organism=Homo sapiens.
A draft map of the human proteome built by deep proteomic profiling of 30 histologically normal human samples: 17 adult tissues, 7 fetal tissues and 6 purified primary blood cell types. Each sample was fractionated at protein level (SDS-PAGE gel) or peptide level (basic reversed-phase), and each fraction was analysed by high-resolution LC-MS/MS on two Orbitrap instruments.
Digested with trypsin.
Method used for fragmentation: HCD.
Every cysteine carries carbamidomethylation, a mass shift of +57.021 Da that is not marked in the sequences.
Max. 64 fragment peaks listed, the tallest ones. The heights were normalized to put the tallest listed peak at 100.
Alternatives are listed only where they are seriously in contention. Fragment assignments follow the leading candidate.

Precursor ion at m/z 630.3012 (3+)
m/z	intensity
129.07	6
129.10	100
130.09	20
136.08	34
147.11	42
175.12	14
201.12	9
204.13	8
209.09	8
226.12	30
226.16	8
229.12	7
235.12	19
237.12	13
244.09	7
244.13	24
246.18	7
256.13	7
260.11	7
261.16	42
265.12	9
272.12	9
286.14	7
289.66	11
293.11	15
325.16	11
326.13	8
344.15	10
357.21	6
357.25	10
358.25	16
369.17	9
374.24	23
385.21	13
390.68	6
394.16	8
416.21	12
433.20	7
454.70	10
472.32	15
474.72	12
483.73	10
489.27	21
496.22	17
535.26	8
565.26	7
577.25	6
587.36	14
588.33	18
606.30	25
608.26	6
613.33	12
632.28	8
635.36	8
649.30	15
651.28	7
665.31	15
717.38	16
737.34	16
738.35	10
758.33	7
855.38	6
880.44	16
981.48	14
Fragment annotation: y1 +K at 147.11, y2 +N at 261.16, y3 +L at 374.24, y4 +D at 489.27, y5 +V at 588.33, y6 +E at 717.38, y7 +Y at 880.44, y8 +T at 981.48, b6 at 649.30, b6(2+) at 325.16, b7(2+) +M at 390.68, b8(2+) +Q at 454.70, b11(2+) +TYE at 651.28, b13(2+) +VD at 758.33, y1-18 at 129.10, y1-17 at 130.09, y2-17 at 244.13, y3-17 at 357.21, b6-17 at 632.28, b9-18(2+) at 496.22, EVD-18 internal at 326.13, EVD internal at 344.15, TYE internal at 394.16, Y immonium at 136.08
ID: [Carbamyl]-AGDKPHMQTYEVDLNK
Reliability: almost certain
Could also be: n/a
Modifications: carbamylation on the N-terminus; Theoretical neutral mass: 1887.8785 Da; Precursor error: +1.7 ppm; Explained intensity: 52%; Organism: Homo sapiens; Order not shown by the fragments: A1-H6